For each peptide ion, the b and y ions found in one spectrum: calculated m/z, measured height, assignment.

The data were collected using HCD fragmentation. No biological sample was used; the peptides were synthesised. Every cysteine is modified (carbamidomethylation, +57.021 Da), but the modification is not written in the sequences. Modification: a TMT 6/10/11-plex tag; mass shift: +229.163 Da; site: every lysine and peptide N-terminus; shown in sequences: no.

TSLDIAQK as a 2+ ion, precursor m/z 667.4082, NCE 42
331.22 27 b1
376.28 37 y1
418.25 32 b2
504.33 25 y2
531.33 12 b3
575.37 29 y3
646.36 100 b4
688.46 18 y4
759.45 16 b5
803.48 8 y5
830.48 13 b6
916.57 2 y6
958.54 4 b7
1003.60 4 y7

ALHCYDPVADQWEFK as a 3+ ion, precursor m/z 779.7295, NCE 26
301.21 1 b1
356.19 11 b4++
376.28 23 y1
414.29 4 b2
419.74 3 y4++
437.73 6 b5++
483.77 1 y5++
495.24 100 b6++
523.34 51 y2
543.77 32 b7++
551.35 11 b3
576.80 1 y7++
593.30 51 b8++
628.82 29 b9++
652.39 64 y3
674.86 24 y9++
686.33 48 b10++
711.38 5 b4
732.37 2 y10++
750.36 58 b11++
838.47 49 y4
843.40 17 b12++
874.44 8 b5
893.92 2 y12++
907.92 20 b13++
966.52 13 y5
981.46 3 b14++
989.47 49 b6
1081.55 23 y6
1152.59 28 y7
1185.59 8 b8
1251.66 3 y8
1256.63 5 b9
1348.71 12 y9
1371.66 8 b10
1463.74 2 y10
1499.72 4 b11

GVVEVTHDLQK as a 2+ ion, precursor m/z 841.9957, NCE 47
287.19 77 b1
376.28 38 y1
386.26 92 b2
485.33 54 b3
504.33 16 y2
533.79 2 b8++
614.37 100 b4
617.42 19 y3
713.44 25 b5
732.45 9 y4
814.49 11 b6
869.50 4 y5
970.55 2 y6
1066.57 7 b8

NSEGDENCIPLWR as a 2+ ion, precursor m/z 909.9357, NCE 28
175.12 58 y1
344.21 48 b1
361.20 13 y2
431.25 19 b2
474.28 4 y3
560.29 49 b3
571.34 96 y4
617.31 7 b4
684.42 12 y5
732.34 100 b5
844.45 6 y6
861.38 27 b6
958.49 27 y7
975.42 11 b7
1087.54 63 y8
1135.45 25 b8
1202.56 3 y9
1248.54 45 b9
1259.58 24 y10
1388.63 4 y11
1458.67 8 b11
1475.66 12 y12

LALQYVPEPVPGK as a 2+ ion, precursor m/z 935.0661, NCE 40
343.25 32 b1
376.28 18 y1
414.29 47 b2
433.30 6 y2
527.38 33 b3
530.35 100 y3
629.42 3 y4
655.43 55 b4
726.47 13 y5
818.50 23 b5
855.51 1 y6
917.57 8 b6
952.57 6 y7

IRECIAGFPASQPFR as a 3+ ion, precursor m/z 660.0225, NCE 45
175.12 95 y1
250.18 19 b2++
274.15 2 y4++
314.70 18 b3++
322.19 8 y2
343.25 65 b1
394.72 41 b4++
401.71 5 y7++
419.24 51 y3
451.26 12 b5++
486.78 19 b6++
499.36 8 b2
515.29 62 b7++
547.30 10 y4
588.82 51 b8++
628.40 24 b3
634.33 51 y5
637.35 12 b9++
672.87 15 b10++
705.37 58 y6
716.38 5 b11++
788.43 12 b4
802.42 100 y7
901.51 10 b5
949.49 7 y8
972.55 13 b6
1006.51 24 y9
1029.57 41 b7
1077.55 27 y10
1176.64 20 b8
1190.63 5 y11
1350.66 5 y12
1479.70 4 y13

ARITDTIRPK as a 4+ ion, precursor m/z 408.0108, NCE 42
229.16 28 b2++
237.17 10 y2++
285.70 2 b3++
301.21 17 b1
315.22 4 y3++
336.22 6 b4++
371.76 4 y4++
376.28 40 y1
393.74 100 b5++
422.28 26 y5++
444.26 23 b6++
473.33 75 y2
479.80 14 y6++
500.80 6 b7++
530.32 16 y7++
586.86 4 y8++
627.38 1 b9++
786.47 5 b5
887.51 2 b6

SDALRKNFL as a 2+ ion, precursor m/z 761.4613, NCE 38
317.20 12 b1
432.23 49 b2
503.27 10 b3
545.85 100 y7++
565.36 12 b6++
603.36 14 y8++
616.35 9 b4
622.38 24 b7++
695.91 33 b8++
750.47 21 y4
772.45 16 b5
906.57 6 y5
1019.66 5 y6
1090.69 34 y7
1205.72 8 y8